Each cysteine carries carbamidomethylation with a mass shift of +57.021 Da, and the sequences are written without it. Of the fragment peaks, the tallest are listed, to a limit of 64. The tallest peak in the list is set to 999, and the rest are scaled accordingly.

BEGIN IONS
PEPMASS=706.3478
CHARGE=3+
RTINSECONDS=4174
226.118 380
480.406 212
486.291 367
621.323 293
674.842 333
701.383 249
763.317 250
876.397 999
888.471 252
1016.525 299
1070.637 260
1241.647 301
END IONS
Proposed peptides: {"HHDQSSALPQESVSQPIEK": "90%"}
Modified residues: none | Monoisotopic mass: 2116.0185 Da | Explained intensity: 75% | Backbone bonds with an ion: 5 of 18 | Order taken from the database: H1-A7, P9-Q10, E11-V13, S14-Q15, P16-K19
Labelled peaks:
486.291 → y4
701.383 → y6
1016.525 → y9
1241.647 → y11
621.323 → y11 2+
763.317 → b7
876.397 → b8
226.118 → int PQ

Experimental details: Species of origin: Caenorhabditis elegans. Conditions of this sample: material: whole animals, neuronal proteins labelled by TurboID; genotype: pan-neuronal pkc-1(A160E) gain of function; pan-neuronal TurboID; time: young adult; extract: streptavidin-enriched proteins, total peptides. Digest: trypsin. Acquired on Q Exactive HF with HCD.